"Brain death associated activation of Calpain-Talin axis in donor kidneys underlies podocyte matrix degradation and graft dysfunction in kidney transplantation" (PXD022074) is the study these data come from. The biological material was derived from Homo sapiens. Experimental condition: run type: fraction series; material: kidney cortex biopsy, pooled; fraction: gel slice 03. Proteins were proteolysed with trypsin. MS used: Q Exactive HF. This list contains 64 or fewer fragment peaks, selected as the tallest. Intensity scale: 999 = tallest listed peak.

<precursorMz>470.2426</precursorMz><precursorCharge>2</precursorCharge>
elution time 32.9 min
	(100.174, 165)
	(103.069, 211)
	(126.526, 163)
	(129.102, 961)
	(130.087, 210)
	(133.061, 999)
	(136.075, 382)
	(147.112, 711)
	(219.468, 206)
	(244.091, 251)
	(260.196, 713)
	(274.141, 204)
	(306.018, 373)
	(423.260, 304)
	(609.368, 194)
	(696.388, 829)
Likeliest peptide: DQSSVYLK
Match confidence: 99%
Molecular formula: C41H66N10O15; Calculated mass: 938.4709 Da; Protein match: Huntingtin (HTT, P42858); Taxon: Homo sapiens; Precursor neutral mass: 938.471 Da; Stretches of unproven order: D1-Q2, S4-V5
Fragment matches:
129.102 → y1-H2O
130.087 → y1-NH3
136.075 → imm(Y)
147.112 → y1
244.091 → b2
260.196 → y2
274.141 → SSV internal
423.260 → y3
609.368 → y5
696.388 → y6